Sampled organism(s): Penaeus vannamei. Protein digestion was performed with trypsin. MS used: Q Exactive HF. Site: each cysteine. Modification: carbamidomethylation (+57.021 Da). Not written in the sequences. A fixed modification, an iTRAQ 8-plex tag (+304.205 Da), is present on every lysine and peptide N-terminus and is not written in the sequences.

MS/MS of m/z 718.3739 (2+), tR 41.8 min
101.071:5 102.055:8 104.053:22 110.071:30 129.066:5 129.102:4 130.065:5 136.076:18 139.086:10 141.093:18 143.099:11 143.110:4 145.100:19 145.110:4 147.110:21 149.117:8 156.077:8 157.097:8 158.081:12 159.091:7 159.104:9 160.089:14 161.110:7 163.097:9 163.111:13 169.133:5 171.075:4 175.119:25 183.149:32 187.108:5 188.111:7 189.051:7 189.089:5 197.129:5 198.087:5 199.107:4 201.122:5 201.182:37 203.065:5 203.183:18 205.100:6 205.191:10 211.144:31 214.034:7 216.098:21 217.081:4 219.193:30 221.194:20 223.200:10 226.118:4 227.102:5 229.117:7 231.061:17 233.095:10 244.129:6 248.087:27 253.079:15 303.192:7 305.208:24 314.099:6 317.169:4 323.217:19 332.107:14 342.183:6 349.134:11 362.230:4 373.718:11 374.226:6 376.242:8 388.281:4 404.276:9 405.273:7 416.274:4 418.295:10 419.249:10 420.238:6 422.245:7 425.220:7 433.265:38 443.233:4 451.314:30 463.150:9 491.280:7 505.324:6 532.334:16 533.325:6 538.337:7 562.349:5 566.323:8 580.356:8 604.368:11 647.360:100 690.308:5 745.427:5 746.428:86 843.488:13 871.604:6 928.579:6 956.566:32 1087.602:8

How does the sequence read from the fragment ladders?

The 2+ precursor ion, m/z 718.3739, has neutral mass 1434.733 Da.

Stepping through the y ions from the C-terminus, beginning from water plus a proton (19.018):
y2 248.087: +229.069 = a gap consistent with D + N
y3 349.134: +101.047 = T
y ion 690.308: +341.174 = an unresolved gap
Gap from the last y ion to MH+: 745.43 = an unresolved gap

The b series goes from the N-terminus, and its starting value is a proton (1.007):
b1 433.265: +432.258 = Q with the terminal +304.21
b2 532.334: +99.069 = V
b3 647.360: +115.026 = D
b4 746.428: +99.068 = V
b5 843.488: +97.060 = P
b6 956.566: +113.078 = L/I
b7 1087.602: +131.036 = M
Spacing between the final b ion and MH+ minus water: 330.13 = an unresolved gap

These singly charged ions give only part of the sequence: QVDVPLMT<gap 229.069>. I and L are not distinguished.

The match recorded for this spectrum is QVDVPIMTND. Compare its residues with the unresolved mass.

229.069: ND, 229.070 by calculation
Calculated mass 1434.733 Da; observed 1434.733 Da.

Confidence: 99%
Ions assigned: 101.07 -> imm Q, 104.05 -> imm M, 231.06 -> y2-NH3, 248.09 -> y2, 305.21 -> whole tag, 332.11 -> y3-NH3, 342.18 -> int PIM, 349.13 -> y3, 405.27 -> a1, 433.27 -> b1, 463.15 -> y4-NH3, 532.33 -> b2, 647.36 -> b3, 690.31 -> y6, 746.43 -> b4, 843.49 -> b5, 956.57 -> b6, 1087.60 -> b7